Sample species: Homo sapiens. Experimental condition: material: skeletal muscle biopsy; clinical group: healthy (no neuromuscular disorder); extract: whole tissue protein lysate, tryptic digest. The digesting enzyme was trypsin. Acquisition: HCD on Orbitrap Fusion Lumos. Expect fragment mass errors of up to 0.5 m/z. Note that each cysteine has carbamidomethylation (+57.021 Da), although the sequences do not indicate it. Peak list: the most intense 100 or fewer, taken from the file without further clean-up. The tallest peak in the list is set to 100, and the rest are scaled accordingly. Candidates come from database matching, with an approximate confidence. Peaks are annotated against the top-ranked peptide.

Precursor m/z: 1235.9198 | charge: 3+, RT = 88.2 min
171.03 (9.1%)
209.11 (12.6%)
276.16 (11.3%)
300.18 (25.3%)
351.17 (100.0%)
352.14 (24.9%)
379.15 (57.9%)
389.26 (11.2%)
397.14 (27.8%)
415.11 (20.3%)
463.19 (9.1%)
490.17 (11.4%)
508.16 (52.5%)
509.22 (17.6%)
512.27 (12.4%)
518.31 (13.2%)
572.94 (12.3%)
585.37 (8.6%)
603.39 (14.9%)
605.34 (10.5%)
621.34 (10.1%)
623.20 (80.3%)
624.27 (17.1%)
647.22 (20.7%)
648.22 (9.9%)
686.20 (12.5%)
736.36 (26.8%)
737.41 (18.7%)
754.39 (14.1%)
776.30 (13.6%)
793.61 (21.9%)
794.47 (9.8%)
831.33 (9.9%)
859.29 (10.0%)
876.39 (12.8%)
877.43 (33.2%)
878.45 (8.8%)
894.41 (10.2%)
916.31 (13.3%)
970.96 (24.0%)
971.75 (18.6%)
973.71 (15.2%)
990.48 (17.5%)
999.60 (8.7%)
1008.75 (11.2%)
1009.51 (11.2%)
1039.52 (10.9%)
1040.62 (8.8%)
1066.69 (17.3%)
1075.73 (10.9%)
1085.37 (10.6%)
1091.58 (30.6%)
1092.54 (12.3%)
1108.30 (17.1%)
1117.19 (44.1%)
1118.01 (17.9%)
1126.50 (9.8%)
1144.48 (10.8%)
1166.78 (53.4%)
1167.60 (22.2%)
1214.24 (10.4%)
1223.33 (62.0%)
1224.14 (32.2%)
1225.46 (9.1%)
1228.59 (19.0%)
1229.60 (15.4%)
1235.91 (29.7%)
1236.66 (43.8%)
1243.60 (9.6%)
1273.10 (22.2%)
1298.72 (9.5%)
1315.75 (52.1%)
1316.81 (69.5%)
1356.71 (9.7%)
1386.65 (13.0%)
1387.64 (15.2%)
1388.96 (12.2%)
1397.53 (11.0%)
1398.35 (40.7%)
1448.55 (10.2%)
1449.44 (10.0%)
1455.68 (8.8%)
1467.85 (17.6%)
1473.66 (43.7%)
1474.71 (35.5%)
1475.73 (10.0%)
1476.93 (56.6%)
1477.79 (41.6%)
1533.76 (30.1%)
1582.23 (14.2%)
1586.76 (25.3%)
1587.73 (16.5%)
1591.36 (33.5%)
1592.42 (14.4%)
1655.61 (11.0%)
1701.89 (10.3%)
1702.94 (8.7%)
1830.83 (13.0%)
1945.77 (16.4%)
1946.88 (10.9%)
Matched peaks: 623.20 b(6)-H2O; 1223.33 y(22)++; 379.15 b(4)-H2O; 1476.93 y(27)++; 1166.78 y(21)++; 508.16 b(5)-H2O; 1315.75 y(11); 1117.19 b(21)++ or y(20)++; 1473.66 y(13); 1474.71 y(13) isotope; 877.43 y(7); 1091.58 y(9); 397.14 b(4); 736.36 b(7)-H2O; 1586.76 y(14); 1273.10 y(23)++; 647.22 y(5); 1228.59 y(10); 1467.85 y(27)-H2O++; 509.22 b(5)-H2O isotope; 990.48 y(8); 1066.69 y(19)++; 624.27 b(6)-H2O isotope; 1587.73 y(14) isotope; 1945.77 y(17); 1229.60 y(10) isotope; 973.71 y(17)++; 754.39 b(7); 776.30 y(6); 518.31 y(4); 1386.65 y(12); 1830.83 y(16); 209.11 b(2)-H2O; 1092.54 y(9) isotope; 276.16 y(2); 389.26 y(3); 1397.53 y(25)++; 1946.88 y(17) isotope; 1144.48 b(11)-H2O; 1214.24 y(22)-H2O++; 1701.89 y(15); 894.41 b(9)-H2O; 648.22 y(5) isotope; 1356.71 b(13)-H2O; 1243.60 b(12)-H2O; 878.45 y(7) isotope; 1455.68 b(14)-H2O or y(13)-H2O; 1702.94 y(15) isotope
Possible sequences:
#1 EPGLEDLGTYSVIVTDADEDISASHTLTEEELEK (very strong)
Mods: none
Molecular formula: C158H249N37O65
Precursor error: +1.6 ppm
Matched intensity: 53%
Bond coverage: 23 of 33
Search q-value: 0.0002
Measured neutral mass: 3704.738 Da